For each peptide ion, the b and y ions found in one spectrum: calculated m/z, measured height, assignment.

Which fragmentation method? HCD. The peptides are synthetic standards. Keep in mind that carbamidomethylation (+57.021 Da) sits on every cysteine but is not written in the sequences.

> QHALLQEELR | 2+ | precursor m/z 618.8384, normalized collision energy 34
971.552  100.0 (y8)
900.515  55.5 (y7)
787.431  50.8 (y6)
674.347  30.1 (y5)
288.203  19.7 (y2)
175.119  14.9 (y1)
266.125  12.2 (b2)
546.288  11.7 (y4)
554.809  9.9 (y9 2+)
337.162  9.2 (b3)
417.246  6.3 (y3)
450.246  1.3 (b4)
563.330  1.2 (b5)
1108.611  1.1 (y9)

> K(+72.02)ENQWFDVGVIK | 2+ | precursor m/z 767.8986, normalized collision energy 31
330.166  100.0 (b2)
963.530  73.1 (y8)
416.287  71.8 (y4)
260.197  71.7 (y2)
147.113  69.0 (y1)
515.355  60.8 (y5)
777.451  58.3 (y7)
444.209  50.8 (b3)
630.382  45.4 (y6)
572.267  45.3 (b4)
1205.631  40.5 (y10)
1334.674  33.7 (y11)
1091.588  15.6 (y9)
603.319  14.8 (y10 2+)
758.347  14.0 (b5)
1020.442  10.1 (b7)
359.265  9.2 (y3)
510.725  4.9 (b7 2+)
453.211  4.9 (b6 2+)
1119.510  4.0 (b8)
1388.684  3.3 (b11)
1176.532  2.0 (b9)

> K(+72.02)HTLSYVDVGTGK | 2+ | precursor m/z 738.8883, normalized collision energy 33
338.182  100.0 (b2)
338.187  100.0 (y7 2+)
1139.594  32.3 (y11)
461.272  25.6 (y5)
362.203  23.0 (y4)
439.230  17.4 (b3)
925.463  15.5 (y9)
204.134  14.8 (y2)
1038.547  14.3 (y10)
1016.505  12.3 (b8)
576.299  11.9 (y6)
638.830  10.1 (y12 2+)
305.182  9.4 (y3)
147.113  8.6 (y1)
639.346  7.9 (b5)
838.430  6.6 (y8)
675.367  6.4 (y7)
552.314  3.9 (b4)
802.409  3.8 (b6)
901.478  3.8 (b7)
1115.573  3.5 (b9)
508.756  2.5 (b8 2+)
558.290  2.2 (b9 2+)
1276.653  2.2 (y12)
1172.595  2.2 (b10)
1273.642  2.0 (b11)
1330.664  1.2 (b12)

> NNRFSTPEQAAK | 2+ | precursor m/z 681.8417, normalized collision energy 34
946.438  100.0 (b8)
720.342  94.8 (b6)
218.150  91.3 (y2)
147.113  86.4 (y1)
1145.533  47.7 (b10)
1074.496  47.6 (b9)
1216.571  46.6 (b11)
289.187  45.7 (y3)
643.341  33.6 (y6)
573.270  21.8 (b10 2+)
537.752  21.1 (b9 2+)
619.295  17.5 (b5)
385.194  17.4 (b3)
417.246  17.1 (y4)
978.489  16.5 (y9)
473.723  15.9 (b8 2+)

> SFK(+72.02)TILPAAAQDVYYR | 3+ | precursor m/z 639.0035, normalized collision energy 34
358.174  100.0 (y5 2+)
715.341  64.3 (y5)
843.400  63.0 (y6)
914.437  50.3 (y7)
600.314  50.0 (y4)
985.474  49.8 (y8)
1153.564  38.4 (y10)
501.246  35.6 (y3)
175.119  34.7 (y1)
1056.511  33.1 (y9)
338.182  32.7 (y2)
762.440  30.8 (b6)
325.181  27.5 (b5 2+)
435.224  25.0 (b3)
536.271  21.6 (b4)
577.285  17.6 (y10 2+)
649.356  16.6 (b5)
235.108  12.9 (b2)
430.250  12.8 (b7 2+)
422.203  6.9 (y6 2+)
930.529  6.2 (b8)
465.768  3.4 (b8 2+)

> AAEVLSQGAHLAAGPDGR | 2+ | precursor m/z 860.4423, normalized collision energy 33
1236.608  100.0 (y13)
272.124  74.2 (b3)
1021.517  66.8 (y11)
501.242  57.5 (y5)
232.140  53.0 (y2)
643.316  51.3 (y7)
1349.692  50.4 (y14)
175.119  48.7 (y1)
893.459  47.8 (y9)
371.193  42.2 (b4)
1149.576  39.5 (y12)
756.389  38.1 (b8)
756.400  38.1 (y8)
1219.643  35.5 (b13)
964.485  33.3 (b10)
964.496  33.3 (y10)
572.279  30.6 (y6)
143.081  29.4 (b2)
618.808  22.0 (y13 2+)
675.350  20.3 (y14 2+)
1077.569  18.0 (b11)
1148.606  16.8 (b12)
724.884  14.1 (y15 2+)
1488.744  14.0 (b16)
484.277  10.0 (b5)
444.220  8.9 (y4)
789.405  8.2 (y16 2+)
1448.760  5.5 (y15)
447.233  5.2 (y9 2+)
827.426  5.1 (b9)
824.924  3.7 (y17 2+)
1276.664  3.3 (b14)
571.309  3.2 (b6)
511.262  2.2 (y11 2+)

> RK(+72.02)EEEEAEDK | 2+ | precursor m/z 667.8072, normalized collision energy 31
262.140  100.0 (y2)
147.113  80.9 (y1)
1188.501  74.1 (b9)
1073.475  59.3 (b8)
873.395  49.6 (b6)
462.219  29.6 (y4)
744.352  26.7 (b5)
944.432  25.5 (b7)
391.182  15.9 (y3)
591.262  13.3 (y5)
615.310  11.4 (b4)
1178.506  10.6 (y9)
437.201  7.9 (b6 2+)
486.267  7.8 (b3)
372.680  1.8 (b5 2+)
296.135  1.5 (y5 2+)
978.390  1.4 (y8)
425.177  1.3 (y7 2+)
537.241  1.1 (b8 2+)
472.720  0.8 (b7 2+)

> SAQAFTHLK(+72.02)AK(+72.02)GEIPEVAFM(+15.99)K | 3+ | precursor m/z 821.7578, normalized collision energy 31
147.113  100.0 (y1)
837.417  80.3 (y7)
159.076  31.4 (b2)
804.421  28.1 (y13 2+)
441.217  27.5 (y3)
1056.547  22.6 (b9)
287.135  22.2 (b3)
512.254  19.5 (y4)
294.148  19.1 (y2)
1127.584  15.5 (b10)
358.172  14.8 (b4)
1136.566  14.2 (y10)
611.322  13.2 (y5)
419.212  11.9 (y7 2+)
1513.765  11.4 (b13)
813.928  11.1 (b14 2+)
1384.722  9.2 (b12)
664.354  8.8 (b11 2+)
929.493  7.1 (y15 2+)
704.363  5.9 (y12 2+)
1327.700  5.8 (b11)
856.431  5.6 (b8)
372.177  5.5 (b7 2+)
528.777  5.0 (b9 2+)
976.510  4.6 (b17 2+)
692.865  4.4 (b12 2+)
950.502  3.7 (y8)
1626.849  3.1 (b14)
757.386  1.9 (b13 2+)
1079.544  1.8 (y9)
740.365  1.5 (y6)
540.276  1.1 (y9 2+)
1407.719  0.5 (y12)

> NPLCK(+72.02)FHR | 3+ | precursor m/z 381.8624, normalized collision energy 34
175.119  100.0 (y1)
459.246  57.3 (y3)
312.178  54.2 (y2)
659.362  27.3 (y4)
330.185  12.6 (y4 2+)
230.127  8.0 (y3 2+)
156.593  7.6 (y2 2+)
212.103  5.2 (b2)

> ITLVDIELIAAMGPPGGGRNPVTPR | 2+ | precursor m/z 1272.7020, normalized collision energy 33
215.139  100.0 (b2)
328.223  81.6 (b3)
1261.676  56.5 (y13)
427.292  9.7 (b4)